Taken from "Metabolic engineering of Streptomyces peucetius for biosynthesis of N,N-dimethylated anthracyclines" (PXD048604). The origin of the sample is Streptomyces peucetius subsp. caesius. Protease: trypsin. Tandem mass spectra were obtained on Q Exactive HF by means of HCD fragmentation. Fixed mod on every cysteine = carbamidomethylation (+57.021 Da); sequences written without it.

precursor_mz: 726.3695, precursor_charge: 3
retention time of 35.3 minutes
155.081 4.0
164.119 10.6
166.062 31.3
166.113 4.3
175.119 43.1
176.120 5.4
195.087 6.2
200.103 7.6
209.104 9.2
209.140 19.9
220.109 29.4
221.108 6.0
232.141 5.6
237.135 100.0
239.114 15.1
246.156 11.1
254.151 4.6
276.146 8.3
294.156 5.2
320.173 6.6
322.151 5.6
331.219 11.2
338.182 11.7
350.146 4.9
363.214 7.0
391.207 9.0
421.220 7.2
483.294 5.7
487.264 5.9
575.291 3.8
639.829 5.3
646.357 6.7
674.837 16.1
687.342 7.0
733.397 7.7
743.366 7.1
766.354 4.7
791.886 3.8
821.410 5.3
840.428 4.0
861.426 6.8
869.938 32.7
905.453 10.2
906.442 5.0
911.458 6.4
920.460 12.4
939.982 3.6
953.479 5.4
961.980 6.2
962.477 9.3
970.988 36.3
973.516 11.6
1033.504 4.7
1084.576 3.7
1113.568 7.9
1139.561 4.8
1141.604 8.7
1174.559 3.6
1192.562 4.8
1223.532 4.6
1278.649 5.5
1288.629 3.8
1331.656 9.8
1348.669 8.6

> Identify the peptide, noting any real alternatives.
VHTTPGVHPYDEVVWERR
Est. probability: 99%

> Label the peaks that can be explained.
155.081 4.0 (int(PG))
164.119 10.6 (n/a)
166.062 31.3 (n/a)
166.113 4.3 (y2 2+)
175.119 43.1 (y1)
176.120 5.4 (n/a)
195.087 6.2 (n/a)
200.103 7.6 (n/a)
209.104 9.2 (n/a)
209.140 19.9 (a2)
220.109 29.4 (n/a)
221.108 6.0 (n/a)
232.141 5.6 (n/a)
237.135 100.0 (b2)
239.114 15.1 (int(HT))
246.156 11.1 (n/a)
254.151 4.6 (int(PGV))
276.146 8.3 (n/a)
294.156 5.2 (int(GVH))
320.173 6.6 (b3-H2O)
322.151 5.6 (n/a)
331.219 11.2 (y2)
338.182 11.7 (b3)
350.146 4.9 (n/a)
363.214 7.0 (n/a)
391.207 9.0 (int(PGVH))
421.220 7.2 (b4-H2O)
483.294 5.7 (n/a)
487.264 5.9 (y7 2+)
575.291 3.8 (b6-H2O)
639.829 5.3 (n/a)
646.357 6.7 (n/a)
674.837 16.1 (y10 2+)
687.342 7.0 (n/a)
733.397 7.7 (n/a)
743.366 7.1 (y11 2+)
766.354 4.7 (n/a)
791.886 3.8 (n/a)
821.410 5.3 (y13 2+)
840.428 4.0 (n/a)
861.426 6.8 (y14-NH3 2+)
869.938 32.7 (y14 2+)
905.453 10.2 (n/a)
906.442 5.0 (n/a)
911.458 6.4 (y15-H2O 2+)
920.460 12.4 (y15 2+)
939.982 3.6 (n/a)
953.479 5.4 (n/a)
961.980 6.2 (y16-H2O 2+)
962.477 9.3 (y16-NH3 2+)
970.988 36.3 (y16 2+)
973.516 11.6 (y7)
1033.504 4.7 (n/a)
1084.576 3.7 (n/a)
1113.568 7.9 (n/a)
1139.561 4.8 (n/a)
1141.604 8.7 (n/a)
1174.559 3.6 (n/a)
1192.562 4.8 (n/a)
1223.532 4.6 (n/a)
1278.649 5.5 (n/a)
1288.629 3.8 (n/a)
1331.656 9.8 (n/a)
1348.669 8.6 (y10)

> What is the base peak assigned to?
m/z 237.135 represents b2, namely the first 2 residues (VH), charge 1+.